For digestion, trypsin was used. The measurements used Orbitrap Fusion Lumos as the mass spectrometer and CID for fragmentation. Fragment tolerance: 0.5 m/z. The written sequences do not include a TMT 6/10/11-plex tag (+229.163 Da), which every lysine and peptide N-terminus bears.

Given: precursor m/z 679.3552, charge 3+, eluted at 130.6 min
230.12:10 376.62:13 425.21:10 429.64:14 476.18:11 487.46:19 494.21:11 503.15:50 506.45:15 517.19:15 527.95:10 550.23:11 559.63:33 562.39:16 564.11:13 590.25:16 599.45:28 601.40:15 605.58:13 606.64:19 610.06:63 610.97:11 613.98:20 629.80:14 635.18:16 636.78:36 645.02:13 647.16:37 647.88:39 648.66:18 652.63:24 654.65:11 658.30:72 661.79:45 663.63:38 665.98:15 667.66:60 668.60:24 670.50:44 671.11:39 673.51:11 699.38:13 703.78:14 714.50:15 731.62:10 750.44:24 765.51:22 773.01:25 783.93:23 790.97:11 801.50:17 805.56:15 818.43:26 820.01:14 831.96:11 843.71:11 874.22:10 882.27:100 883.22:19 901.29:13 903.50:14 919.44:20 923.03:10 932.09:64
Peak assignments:
y_4 487.46
y_7 +SDE 818.43
y_8 +T 919.44
y_10++ +M[Oxidation]L 590.25
b_8++ 503.15
b_9++ +L 559.63
b_10++ +T 610.06
b_15++ 882.27
Putative IDs:
1. ELAASGVM[Oxidation]LTSDENVVR (prob. 90%)
Modifications: oxidation on M8
Calculated monoisotopic mass: 2035.0459 Da
Precursor mass error: -1.0 ppm
Explained intensity: 22%
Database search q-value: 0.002
Neutral mass: 2035.044 Da